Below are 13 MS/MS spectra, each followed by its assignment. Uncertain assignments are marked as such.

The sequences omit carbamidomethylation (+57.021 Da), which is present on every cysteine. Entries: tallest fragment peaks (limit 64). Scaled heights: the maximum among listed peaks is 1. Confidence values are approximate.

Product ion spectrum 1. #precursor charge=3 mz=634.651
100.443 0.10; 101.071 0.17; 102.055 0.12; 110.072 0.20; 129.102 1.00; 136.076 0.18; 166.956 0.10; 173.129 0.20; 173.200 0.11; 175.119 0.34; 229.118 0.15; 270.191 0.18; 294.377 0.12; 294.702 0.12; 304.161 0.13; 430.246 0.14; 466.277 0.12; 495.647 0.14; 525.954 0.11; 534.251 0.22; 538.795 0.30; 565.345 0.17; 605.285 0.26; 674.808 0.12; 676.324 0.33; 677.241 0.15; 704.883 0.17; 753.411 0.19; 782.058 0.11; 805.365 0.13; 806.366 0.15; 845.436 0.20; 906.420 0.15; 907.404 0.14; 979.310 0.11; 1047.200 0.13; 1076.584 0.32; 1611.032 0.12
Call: unassigned
Measured neutral mass: 1900.931 Da

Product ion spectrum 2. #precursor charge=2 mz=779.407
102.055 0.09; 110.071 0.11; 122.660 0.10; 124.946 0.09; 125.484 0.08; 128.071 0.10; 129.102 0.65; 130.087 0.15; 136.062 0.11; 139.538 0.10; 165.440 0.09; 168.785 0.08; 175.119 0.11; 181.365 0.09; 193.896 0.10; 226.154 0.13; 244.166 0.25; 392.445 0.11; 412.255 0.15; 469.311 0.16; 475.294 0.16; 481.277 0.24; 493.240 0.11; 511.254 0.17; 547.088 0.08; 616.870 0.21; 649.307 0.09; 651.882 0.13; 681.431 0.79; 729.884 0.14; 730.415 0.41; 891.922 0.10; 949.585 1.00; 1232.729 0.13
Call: not identified
Measured neutral mass: 1556.799 Da

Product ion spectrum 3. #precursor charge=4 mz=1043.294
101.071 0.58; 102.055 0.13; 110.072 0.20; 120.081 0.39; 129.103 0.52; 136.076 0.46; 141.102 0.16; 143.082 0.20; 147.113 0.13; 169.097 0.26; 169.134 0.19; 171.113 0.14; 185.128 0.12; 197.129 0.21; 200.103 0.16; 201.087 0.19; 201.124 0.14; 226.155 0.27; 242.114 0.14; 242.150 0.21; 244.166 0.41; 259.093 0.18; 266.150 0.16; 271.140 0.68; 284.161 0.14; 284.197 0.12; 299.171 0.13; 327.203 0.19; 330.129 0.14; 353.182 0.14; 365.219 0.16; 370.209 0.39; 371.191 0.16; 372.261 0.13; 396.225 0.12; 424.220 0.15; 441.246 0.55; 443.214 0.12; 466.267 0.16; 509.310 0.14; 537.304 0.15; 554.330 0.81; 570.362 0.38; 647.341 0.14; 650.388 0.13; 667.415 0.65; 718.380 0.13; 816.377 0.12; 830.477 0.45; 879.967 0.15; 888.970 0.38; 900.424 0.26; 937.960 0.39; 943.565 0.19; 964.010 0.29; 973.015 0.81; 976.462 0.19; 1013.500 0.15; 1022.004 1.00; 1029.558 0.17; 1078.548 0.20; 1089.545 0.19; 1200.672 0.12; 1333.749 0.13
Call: no confident match
Measured neutral mass: 4169.147 Da

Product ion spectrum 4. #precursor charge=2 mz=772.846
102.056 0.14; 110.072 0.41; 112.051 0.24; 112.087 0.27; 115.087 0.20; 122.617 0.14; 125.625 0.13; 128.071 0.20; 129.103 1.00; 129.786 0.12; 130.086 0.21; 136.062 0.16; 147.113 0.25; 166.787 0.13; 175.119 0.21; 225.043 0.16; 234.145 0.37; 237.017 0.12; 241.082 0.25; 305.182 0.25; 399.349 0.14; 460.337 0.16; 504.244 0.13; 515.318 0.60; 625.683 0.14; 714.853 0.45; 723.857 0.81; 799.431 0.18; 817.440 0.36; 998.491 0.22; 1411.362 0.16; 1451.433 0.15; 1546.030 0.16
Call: no peptide assigned
Measured neutral mass: 1543.677 Da

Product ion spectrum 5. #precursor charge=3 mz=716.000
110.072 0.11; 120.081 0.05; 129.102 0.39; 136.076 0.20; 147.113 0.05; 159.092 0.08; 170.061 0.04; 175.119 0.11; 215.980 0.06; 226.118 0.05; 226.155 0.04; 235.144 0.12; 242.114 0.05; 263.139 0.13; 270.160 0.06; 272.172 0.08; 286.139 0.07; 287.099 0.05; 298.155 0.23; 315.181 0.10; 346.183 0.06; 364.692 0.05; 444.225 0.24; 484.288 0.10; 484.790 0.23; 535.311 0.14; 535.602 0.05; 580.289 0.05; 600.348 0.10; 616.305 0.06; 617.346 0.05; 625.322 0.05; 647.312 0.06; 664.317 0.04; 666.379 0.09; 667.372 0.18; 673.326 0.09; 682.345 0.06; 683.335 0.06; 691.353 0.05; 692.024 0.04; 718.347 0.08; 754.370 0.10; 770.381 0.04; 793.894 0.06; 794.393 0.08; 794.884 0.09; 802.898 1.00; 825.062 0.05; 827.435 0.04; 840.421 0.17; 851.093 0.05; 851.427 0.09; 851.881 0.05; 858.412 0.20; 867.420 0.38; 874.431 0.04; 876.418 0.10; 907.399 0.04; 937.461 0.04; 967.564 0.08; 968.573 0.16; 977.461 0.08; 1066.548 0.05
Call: unassigned
Measured neutral mass: 2144.978 Da

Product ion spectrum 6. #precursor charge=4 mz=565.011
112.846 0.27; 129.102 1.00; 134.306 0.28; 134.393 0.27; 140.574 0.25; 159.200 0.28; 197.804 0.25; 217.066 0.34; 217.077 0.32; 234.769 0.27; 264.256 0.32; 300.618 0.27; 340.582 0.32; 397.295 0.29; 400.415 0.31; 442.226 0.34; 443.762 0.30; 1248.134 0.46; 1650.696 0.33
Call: unassigned
Measured neutral mass: 2256.015 Da

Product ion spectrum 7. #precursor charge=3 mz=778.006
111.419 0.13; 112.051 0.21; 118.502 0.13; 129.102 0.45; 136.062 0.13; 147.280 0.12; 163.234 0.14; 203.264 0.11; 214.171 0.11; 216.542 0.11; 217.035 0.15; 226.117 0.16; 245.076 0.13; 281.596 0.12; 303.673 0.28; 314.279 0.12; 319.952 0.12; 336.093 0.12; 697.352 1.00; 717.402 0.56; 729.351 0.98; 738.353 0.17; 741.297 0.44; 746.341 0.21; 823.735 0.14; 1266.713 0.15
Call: not identified
Measured neutral mass: 2330.996 Da

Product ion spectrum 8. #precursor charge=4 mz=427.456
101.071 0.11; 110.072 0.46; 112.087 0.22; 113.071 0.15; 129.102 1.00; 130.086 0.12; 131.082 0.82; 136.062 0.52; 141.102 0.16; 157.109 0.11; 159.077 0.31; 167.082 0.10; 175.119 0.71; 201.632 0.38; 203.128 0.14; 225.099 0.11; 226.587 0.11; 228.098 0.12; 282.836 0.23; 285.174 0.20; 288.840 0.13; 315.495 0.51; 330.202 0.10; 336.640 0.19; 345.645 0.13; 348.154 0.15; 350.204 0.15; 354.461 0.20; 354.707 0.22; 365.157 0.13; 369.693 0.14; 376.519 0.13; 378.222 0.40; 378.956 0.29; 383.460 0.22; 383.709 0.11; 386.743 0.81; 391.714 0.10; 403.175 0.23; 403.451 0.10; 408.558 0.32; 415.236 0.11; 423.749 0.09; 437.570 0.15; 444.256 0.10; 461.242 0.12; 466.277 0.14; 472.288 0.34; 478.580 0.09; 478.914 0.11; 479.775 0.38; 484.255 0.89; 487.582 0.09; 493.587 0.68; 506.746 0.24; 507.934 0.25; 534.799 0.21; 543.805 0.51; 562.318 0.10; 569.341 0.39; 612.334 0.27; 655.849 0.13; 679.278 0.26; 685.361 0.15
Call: SAS(ph)ASHQADIKEARR [65%]; or S(ph)ASASHQADIKEARR [20%]; or SASAS(ph)HQADIKEARR [10%]
Organism: Homo sapiens
Measured neutral mass: 1705.795 Da
Fragment annotation (top candidate):
101.071	imm. Q
110.072	imm. H
112.087	imm. R-NH3
131.082	a2
157.109	y1-H2O
159.077	b2
175.119	y1
201.632	y3^2
228.098	b3-H3PO4
330.202	y5^2
386.743	y6^2
408.558	y10^3
437.570	y11^3
444.256	y7^2
479.775	y8^2
534.799	y9-H2O^2
543.805	y9^2
612.334	y10^2
655.849	y11^2

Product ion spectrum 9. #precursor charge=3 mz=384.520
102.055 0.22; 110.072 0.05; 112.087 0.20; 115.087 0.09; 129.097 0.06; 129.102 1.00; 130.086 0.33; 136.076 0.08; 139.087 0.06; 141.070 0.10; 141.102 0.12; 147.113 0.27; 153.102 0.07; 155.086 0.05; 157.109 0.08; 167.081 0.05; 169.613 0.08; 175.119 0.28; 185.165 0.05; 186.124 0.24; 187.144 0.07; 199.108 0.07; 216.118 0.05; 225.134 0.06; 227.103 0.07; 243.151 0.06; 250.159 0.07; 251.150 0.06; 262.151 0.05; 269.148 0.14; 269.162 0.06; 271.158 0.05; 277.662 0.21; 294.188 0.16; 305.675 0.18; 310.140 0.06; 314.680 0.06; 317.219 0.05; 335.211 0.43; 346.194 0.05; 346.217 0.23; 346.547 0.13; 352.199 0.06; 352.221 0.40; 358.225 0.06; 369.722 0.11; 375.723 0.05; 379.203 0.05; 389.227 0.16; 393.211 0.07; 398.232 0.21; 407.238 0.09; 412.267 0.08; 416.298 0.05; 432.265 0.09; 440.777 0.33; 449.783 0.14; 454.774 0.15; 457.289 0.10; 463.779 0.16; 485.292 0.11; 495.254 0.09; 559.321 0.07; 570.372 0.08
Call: unassigned
Measured neutral mass: 1150.538 Da

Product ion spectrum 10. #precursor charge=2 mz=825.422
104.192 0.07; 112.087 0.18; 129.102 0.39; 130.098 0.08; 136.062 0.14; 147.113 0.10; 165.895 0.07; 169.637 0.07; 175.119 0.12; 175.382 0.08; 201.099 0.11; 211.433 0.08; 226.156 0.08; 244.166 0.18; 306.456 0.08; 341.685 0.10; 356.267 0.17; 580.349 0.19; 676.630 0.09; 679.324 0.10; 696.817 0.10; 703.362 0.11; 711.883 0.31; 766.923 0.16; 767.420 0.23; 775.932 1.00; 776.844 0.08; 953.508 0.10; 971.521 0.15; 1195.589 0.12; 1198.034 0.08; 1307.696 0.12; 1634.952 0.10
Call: no peptide assigned
Measured neutral mass: 1648.829 Da

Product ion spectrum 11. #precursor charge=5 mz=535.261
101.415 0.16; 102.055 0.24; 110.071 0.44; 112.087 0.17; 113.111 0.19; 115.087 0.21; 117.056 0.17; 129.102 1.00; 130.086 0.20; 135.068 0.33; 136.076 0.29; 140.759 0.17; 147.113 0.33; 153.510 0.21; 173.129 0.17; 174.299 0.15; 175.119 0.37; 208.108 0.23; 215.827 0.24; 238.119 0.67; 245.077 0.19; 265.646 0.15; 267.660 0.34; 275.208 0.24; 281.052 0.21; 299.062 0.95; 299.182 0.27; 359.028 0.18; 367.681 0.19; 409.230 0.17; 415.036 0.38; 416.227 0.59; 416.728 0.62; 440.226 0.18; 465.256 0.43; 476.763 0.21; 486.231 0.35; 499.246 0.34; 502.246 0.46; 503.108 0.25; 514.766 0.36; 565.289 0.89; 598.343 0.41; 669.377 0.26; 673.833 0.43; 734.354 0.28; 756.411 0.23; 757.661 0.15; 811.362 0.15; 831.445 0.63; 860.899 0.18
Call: unidentified
Measured neutral mass: 2671.269 Da

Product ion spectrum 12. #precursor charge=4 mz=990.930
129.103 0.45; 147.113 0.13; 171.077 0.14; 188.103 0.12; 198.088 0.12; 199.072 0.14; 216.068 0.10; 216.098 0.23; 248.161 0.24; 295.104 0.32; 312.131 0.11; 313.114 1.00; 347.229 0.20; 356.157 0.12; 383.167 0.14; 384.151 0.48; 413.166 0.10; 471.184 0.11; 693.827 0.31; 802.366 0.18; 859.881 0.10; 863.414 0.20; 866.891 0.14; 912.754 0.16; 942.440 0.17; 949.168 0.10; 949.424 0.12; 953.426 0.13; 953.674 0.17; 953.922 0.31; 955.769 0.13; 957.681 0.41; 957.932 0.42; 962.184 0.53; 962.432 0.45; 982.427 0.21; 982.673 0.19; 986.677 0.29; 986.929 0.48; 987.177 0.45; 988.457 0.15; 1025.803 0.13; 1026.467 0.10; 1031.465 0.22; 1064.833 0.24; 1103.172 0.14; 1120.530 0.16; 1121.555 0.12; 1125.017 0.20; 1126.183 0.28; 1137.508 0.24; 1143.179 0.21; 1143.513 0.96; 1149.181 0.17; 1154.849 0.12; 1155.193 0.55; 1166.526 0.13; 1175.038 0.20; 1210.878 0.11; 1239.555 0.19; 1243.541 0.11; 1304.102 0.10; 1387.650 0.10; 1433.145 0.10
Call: no reliable match
Measured neutral mass: 3959.691 Da

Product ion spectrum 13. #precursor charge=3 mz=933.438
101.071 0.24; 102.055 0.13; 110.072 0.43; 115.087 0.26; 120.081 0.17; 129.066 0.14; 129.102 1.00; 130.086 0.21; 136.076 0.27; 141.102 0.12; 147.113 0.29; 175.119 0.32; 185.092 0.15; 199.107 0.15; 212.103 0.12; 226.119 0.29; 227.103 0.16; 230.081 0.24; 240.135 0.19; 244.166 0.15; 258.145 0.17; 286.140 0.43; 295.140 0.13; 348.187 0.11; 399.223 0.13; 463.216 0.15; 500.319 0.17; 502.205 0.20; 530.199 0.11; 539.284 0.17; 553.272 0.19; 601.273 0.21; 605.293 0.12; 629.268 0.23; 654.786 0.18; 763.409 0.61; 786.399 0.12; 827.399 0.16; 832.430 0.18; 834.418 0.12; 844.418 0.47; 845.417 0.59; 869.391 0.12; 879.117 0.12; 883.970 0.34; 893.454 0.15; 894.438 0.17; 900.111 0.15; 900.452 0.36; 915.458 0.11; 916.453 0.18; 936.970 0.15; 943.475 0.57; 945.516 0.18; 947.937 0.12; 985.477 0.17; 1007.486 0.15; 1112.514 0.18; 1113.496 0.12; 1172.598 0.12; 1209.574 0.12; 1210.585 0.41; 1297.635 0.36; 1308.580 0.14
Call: not identified
Measured neutral mass: 2797.292 Da

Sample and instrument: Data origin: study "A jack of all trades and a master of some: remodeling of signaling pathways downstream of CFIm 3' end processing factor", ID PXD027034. The biological source of the sample is Homo sapiens. Spectrometer: Q Exactive HF.